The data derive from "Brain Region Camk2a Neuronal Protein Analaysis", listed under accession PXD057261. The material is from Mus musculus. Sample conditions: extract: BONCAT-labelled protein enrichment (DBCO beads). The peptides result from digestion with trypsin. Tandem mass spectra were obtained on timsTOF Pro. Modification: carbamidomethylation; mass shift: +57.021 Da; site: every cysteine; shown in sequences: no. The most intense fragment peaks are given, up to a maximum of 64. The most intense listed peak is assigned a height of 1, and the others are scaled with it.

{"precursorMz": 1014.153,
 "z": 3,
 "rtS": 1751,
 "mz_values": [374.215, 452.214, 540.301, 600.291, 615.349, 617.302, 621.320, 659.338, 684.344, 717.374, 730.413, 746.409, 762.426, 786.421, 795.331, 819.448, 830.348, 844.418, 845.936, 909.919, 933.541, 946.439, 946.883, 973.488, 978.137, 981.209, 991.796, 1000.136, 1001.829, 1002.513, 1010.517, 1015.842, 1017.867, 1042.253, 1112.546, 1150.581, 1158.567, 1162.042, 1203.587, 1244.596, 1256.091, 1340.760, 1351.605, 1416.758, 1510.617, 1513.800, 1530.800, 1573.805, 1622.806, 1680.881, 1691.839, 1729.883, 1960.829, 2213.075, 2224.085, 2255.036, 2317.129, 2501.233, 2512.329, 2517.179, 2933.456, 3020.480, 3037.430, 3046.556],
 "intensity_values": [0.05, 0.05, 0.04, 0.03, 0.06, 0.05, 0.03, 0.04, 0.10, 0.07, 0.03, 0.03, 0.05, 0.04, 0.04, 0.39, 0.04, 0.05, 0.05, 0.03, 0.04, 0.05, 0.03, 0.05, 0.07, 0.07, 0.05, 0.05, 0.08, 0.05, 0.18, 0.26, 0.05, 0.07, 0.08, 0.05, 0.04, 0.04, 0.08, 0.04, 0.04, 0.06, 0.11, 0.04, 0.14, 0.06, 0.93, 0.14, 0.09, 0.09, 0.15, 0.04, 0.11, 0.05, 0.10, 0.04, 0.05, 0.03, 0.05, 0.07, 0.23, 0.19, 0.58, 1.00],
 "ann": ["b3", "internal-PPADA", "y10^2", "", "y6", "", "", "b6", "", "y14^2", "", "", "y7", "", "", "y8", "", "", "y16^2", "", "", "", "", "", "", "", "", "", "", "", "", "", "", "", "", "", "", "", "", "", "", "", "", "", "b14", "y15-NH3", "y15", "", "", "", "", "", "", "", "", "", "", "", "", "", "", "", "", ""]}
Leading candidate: IIM[Oxidation]IGDGATDM[Oxidation]EACPPADAFIGFGGNVIR [0.90]
Elemental formula: C131H206N34O43S3 | Share of listed intensity explained: 27% | Cleavages seen: 9 of 28 | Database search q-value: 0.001 | From protein: Phosphoserine phosphatase (Psph, Q99LS3) | Location: 174-202 | Observed mass: 3039.437 Da